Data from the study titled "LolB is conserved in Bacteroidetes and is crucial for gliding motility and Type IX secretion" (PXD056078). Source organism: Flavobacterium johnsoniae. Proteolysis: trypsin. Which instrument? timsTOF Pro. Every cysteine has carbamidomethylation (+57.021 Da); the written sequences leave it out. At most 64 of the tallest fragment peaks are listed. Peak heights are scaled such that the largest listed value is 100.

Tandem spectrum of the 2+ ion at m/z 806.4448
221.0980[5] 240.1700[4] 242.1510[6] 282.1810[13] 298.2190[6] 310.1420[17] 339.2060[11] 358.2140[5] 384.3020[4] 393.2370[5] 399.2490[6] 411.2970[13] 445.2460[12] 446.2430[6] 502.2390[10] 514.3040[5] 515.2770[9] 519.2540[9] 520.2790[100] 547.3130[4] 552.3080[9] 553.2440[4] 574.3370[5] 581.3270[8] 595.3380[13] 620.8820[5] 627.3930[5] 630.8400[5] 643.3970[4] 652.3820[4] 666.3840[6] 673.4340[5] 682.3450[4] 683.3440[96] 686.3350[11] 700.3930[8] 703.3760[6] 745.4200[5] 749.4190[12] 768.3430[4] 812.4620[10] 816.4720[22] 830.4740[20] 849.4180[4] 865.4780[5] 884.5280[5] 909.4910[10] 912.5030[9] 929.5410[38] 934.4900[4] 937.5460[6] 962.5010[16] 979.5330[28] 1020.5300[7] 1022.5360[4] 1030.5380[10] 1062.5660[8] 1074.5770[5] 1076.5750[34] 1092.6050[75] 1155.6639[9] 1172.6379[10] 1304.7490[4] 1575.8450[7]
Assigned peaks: y3+ (310.1420) | y5+ (520.2790) | y6+ (683.3440) | y9+ (1030.5380) | b4+ (411.2970) | b8+ (830.4740) | b9+ (929.5410) | b10+ (1092.6050) | b7-NH3+ (666.3840) | b8-H2O+ (812.4620) | b9-NH3+ (912.5030) | b10-H2O+ (1074.5770) | b11-NH3+ (1172.6379) | int(IAG) (242.1510) | int(PIA) (282.1810) | int(PIAG) (339.2060) | int(YPIA) (445.2460)
Best candidate: LAIIGNTFVYPIAGY
P(correct): 0.90
Close rivals: none
Elemental formula: C79H118N16O20
Theoretical neutral mass: 1610.8708 Da
Error: +2.6 ppm
Share of listed intensity explained: 55%
Backbone bonds with an ion: 6 of 14
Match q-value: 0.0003
From protein: Lipoprotein (SAMN05444388_11834, A0A1M5VLB3)
Location: 102-116
Organism: Flavobacterium johnsoniae
Measured neutral mass: 1610.875 Da